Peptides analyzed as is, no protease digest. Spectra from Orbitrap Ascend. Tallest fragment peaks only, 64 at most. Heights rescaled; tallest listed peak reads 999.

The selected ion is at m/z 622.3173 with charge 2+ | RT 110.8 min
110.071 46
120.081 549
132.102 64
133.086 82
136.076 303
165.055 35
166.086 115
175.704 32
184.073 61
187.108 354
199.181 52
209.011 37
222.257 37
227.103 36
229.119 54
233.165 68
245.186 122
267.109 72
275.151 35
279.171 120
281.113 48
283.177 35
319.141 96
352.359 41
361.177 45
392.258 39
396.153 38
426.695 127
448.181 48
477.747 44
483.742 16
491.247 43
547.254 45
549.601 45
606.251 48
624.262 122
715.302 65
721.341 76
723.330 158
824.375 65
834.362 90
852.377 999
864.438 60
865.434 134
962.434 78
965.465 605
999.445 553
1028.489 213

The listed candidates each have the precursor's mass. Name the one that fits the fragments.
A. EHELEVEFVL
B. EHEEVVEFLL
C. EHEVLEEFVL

Best fit: B
Matched b and y ion counts: 3 for A, 10 for B and 3 for C.

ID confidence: 0.98
Identified fragments: b7 = 852.38, b8 = 999.45, imm. F = 120.08, b6 = 723.33, b7^2 = 426.70, b5 = 624.26, y2 = 245.19, b7-H2O = 834.36, b2 = 267.11, a7 = 824.38, y1 = 132.10, int(EV) = 229.12, b5-H2O = 606.25, imm. H = 110.07, y3 = 392.26, b3 = 396.15